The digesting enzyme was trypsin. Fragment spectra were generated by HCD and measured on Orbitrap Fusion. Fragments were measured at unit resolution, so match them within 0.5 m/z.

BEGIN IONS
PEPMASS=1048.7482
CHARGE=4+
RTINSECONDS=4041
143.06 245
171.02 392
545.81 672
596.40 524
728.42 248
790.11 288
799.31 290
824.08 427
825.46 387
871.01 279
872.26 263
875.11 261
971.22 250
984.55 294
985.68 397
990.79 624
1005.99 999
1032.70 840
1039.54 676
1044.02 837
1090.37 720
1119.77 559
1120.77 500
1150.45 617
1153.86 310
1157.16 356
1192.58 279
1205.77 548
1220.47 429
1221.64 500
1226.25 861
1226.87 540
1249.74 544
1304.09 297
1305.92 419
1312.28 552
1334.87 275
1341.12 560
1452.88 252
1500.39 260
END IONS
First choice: VASGEAGGITQHIGAYHVETDNGM(+15.99)ITFLDTPGHAAFTSM(+15.99)R
Match confidence: highly likely, 90%
PTMs: oxidation on M24 and oxidation on M39 | Error: +5.0 ppm | Bonds covered: 11 of 39 | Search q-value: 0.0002 | Measured neutral mass: 4190.964 Da
Marked peaks: 1090.37 [y10]; 1312.28 [y37^3]; 1226.87 [y34^3]; 596.40 [y11^2]; 1221.64 [b13]; 171.02 [b2]; 825.46 [b17^2]; 799.31 [y7]; 875.11 [b18^2]; 971.22 [b11]; 728.42 [y6]; 143.06 [a2]